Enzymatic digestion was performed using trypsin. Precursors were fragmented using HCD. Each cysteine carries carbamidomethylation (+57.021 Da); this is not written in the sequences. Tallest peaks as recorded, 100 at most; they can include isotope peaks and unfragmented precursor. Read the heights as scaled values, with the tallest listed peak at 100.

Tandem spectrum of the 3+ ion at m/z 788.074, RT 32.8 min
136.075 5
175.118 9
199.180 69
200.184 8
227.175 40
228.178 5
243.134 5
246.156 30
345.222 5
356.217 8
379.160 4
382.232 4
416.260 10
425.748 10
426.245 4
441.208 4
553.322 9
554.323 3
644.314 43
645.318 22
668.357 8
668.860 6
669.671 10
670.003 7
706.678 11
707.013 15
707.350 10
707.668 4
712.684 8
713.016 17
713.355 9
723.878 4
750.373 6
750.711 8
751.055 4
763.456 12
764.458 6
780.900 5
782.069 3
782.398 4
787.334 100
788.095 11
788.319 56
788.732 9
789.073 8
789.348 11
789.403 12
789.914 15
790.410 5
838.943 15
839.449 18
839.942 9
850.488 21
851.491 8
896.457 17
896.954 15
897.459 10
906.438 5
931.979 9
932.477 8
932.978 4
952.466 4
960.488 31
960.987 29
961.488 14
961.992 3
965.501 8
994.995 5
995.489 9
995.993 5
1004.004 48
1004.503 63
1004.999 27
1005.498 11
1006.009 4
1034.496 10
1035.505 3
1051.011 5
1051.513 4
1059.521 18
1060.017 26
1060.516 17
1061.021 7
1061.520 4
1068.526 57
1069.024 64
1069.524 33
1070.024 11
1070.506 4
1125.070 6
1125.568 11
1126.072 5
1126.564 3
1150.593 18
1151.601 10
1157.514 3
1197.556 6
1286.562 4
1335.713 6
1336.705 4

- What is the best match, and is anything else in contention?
  LLESGADVNQGKGQDSPLHAVAR (almost certain, 99%)

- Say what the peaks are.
  y1 at 175.118, y2 at 246.156, y3 at 345.222, y4 at 416.260, y5 at 553.322, y7 at 763.456, y7 2+ at 382.232, y8 at 850.488, y8 2+ at 425.748, y11 at 1150.593, y13 at 1335.713, y13 2+ at 668.357, y16 2+ at 838.943, y17 2+ at 896.457, y18 2+ at 931.979, y19 2+ at 960.488, y20 2+ at 1004.004, y20 3+ at 669.671, y21 2+ at 1068.526, y21 3+ at 712.684, y22 2+ at 1125.070, b2 at 227.175, b3 at 356.217, y14-NH3 2+ at 723.878, y15-NH3 2+ at 780.900, y20-H2O 2+ at 994.995, y20-NH3 2+ at 995.489, y21-H2O 2+ at 1059.521, y21-NH3 2+ at 1060.017, a2 at 199.180, p-H2O 3+ at 782.069, internal LE at 243.134, a2 isotope at 200.184, b2 isotope at 228.178, y8 2+ isotope at 426.245, y5 isotope at 554.323, y13 2+ isotope at 668.860, y20 3+ isotope at 670.003, y21 3+ isotope at 713.016, y21 3+ 2nd isotope at 713.355, y7 isotope at 764.458, p-H2O 3+ isotope at 782.398, y16 2+ isotope at 839.449, y8 isotope at 851.491, y17 2+ isotope at 896.954, y17 2+ 2nd isotope at 897.459, y18 2+ isotope at 932.477, y18 2+ 2nd isotope at 932.978, y19 2+ isotope at 960.987, y19 2+ 2nd isotope at 961.488, y19 2+ 3rd isotope at 961.992, y20-NH3 2+ isotope at 995.993, y20 2+ isotope at 1004.503, y20 2+ 2nd isotope at 1004.999, y20 2+ 3rd isotope at 1005.498, y21-NH3 2+ isotope at 1060.516, y21-NH3 2+ 2nd isotope at 1061.021, y21-NH3 2+ 3rd isotope at 1061.520, y21 2+ isotope at 1069.024, y21 2+ 2nd isotope at 1069.524, y21 2+ 3rd isotope at 1070.024, y22 2+ isotope at 1125.568, y22 2+ 2nd isotope at 1126.072, y22 2+ 3rd isotope at 1126.564, y11 isotope at 1151.601
Looks chimeric with: YSGAYGASVSDEELK (2+), giving b4 at 379.160, y8 at 906.438, y10 at 1034.496, y11 at 1197.556